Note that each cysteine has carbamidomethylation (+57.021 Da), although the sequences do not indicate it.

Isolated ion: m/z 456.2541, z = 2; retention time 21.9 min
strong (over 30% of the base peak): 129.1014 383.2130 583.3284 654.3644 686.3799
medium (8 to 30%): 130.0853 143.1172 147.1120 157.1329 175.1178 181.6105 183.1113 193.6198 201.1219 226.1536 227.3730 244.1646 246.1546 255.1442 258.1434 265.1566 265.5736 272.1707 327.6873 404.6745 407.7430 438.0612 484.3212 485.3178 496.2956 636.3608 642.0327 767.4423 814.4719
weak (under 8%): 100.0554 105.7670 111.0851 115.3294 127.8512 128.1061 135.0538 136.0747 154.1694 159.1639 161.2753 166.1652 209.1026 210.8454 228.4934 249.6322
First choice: SGLASLHAR - almost certain
Modified residues: none | Elemental formula: C38H66N14O12 | Theoretical neutral mass: 910.4985 Da | Matched intensity: 45% | Bonds covered: 7 of 8
Interpreted peaks:
654.36,y6
583.33,y5
383.21,y3
258.14,b3
175.12,y1
246.15,y2
201.12,int. SL
496.30,y4
327.69,y6++
767.44,y7
183.11,int. SL-H2O
209.10,int. HA

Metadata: Digestion was done with trypsin. Acquired on Orbitrap Fusion Lumos with HCD.